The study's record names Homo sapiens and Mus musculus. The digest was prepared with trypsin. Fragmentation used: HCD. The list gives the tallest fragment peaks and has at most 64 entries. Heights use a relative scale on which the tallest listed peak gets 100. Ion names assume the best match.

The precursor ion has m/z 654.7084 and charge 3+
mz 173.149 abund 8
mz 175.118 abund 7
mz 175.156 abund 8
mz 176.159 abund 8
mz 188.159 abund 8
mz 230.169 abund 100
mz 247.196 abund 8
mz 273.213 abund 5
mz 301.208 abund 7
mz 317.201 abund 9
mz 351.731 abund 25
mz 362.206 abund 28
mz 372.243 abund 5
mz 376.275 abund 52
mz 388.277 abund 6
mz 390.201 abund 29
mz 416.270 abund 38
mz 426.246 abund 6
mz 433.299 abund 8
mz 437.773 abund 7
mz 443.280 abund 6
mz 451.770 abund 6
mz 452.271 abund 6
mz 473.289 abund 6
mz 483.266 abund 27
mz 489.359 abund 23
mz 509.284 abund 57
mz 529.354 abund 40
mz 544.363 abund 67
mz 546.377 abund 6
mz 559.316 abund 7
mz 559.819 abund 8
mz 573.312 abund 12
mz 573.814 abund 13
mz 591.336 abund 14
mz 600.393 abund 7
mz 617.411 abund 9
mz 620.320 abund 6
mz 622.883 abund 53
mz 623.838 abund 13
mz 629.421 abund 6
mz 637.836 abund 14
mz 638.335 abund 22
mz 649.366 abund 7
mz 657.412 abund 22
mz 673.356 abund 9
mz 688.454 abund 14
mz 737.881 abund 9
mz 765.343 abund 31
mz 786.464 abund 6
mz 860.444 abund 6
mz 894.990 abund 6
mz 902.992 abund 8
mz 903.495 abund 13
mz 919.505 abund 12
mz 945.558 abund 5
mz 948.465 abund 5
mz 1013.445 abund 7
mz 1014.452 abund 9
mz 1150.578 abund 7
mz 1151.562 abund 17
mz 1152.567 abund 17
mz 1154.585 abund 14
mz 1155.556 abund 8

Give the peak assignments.
376.275  y1 +K[TMT6plex]
489.359  y2 +L
617.411  y3 +Q
688.454  y4 +A
945.558  y6 +QE
351.731  b2^2+ +[TMT6plex]-K[TMT6plex]D
451.770  b4^2+ +AE
509.284  b5^2+ +D
573.312  b6^2+ +Q
637.836  b7^2+ +E
673.356  b8^2+ +A
600.393  y3-NH3
230.169  cleaved tag
452.271  b4^2+ isotope
573.814  b6^2+ isotope
638.335  b7^2+ isotope

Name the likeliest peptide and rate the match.
[TMT6plex]-K[TMT6plex]DAEDQEAQLK[TMT6plex] (0.99)

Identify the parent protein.
Nuclear migration protein nudC (Nudc, O35685, Mus musculus), residues 123 to 133.

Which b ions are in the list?
b2, b4, b5, b6, b7 and b8.

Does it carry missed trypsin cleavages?
Yes, 1; the enzyme did not cut after K1.